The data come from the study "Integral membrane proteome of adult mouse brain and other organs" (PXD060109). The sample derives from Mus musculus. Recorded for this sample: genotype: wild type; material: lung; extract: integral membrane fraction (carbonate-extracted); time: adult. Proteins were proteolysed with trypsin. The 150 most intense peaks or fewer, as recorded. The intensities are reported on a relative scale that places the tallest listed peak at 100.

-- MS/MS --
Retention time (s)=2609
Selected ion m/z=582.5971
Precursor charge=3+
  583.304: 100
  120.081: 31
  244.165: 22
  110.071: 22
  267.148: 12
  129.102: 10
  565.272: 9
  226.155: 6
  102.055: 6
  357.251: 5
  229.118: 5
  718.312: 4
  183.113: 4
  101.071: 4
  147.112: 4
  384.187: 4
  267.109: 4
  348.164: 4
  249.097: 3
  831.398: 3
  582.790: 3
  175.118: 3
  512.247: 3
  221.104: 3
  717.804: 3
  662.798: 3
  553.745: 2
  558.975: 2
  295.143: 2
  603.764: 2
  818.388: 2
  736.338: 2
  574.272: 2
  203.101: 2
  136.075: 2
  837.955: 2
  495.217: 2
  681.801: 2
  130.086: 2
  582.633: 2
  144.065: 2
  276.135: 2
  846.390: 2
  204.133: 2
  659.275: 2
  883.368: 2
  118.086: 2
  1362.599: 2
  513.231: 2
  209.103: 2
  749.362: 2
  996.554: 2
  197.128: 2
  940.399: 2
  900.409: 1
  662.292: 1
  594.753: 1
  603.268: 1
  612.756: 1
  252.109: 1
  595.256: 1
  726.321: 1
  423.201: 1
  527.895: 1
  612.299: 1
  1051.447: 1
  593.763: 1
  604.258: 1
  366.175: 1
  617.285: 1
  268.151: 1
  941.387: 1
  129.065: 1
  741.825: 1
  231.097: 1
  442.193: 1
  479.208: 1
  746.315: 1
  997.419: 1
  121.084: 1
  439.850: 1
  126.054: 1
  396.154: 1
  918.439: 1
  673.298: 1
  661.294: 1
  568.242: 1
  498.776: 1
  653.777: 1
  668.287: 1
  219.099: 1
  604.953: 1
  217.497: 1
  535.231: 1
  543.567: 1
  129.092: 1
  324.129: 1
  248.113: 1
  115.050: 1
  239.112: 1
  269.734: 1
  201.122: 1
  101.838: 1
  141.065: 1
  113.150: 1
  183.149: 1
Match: FFQHAN(deam)HNHVEHEV
Confidence: good
Chemical formula: C78H104N24O23; Matched intensity: 32%; Protein's organism: Mus musculus; Observed mass: 1744.769 Da; Order not shown by the fragments: A5-N6, H12-E13
Annotated peaks: y1 (118.086) | y3 (384.187) | y4 (513.231) | y5 (612.299) | y6 (749.362) | y10++ (593.763) | y11++ (662.292) | y12++ (726.321) | b2 (295.143) | b3 (423.201) | b6 (746.315) | b7 (883.368) | b7++ (442.193) | b8 (997.419) | b10++ (617.285) | b11 (1362.599) | b11++ (681.801) | y2-H2O (229.118) | y3-H2O (366.175) | y4-H2O (495.217) | y4-H2O++ (248.113) | y11-NH3++ (653.777) | y12-NH3++ (717.804) | b12-NH3++ (741.825) | a2 (267.148) | int HAN(deam) (324.129) | imm(Q) (101.071) | imm(E) (102.055) | imm(H) (110.071) | imm(F) (120.081) | imm(F) iso1 (121.084) | a2 iso1 (268.151) | y12-NH3++ iso1 (718.312)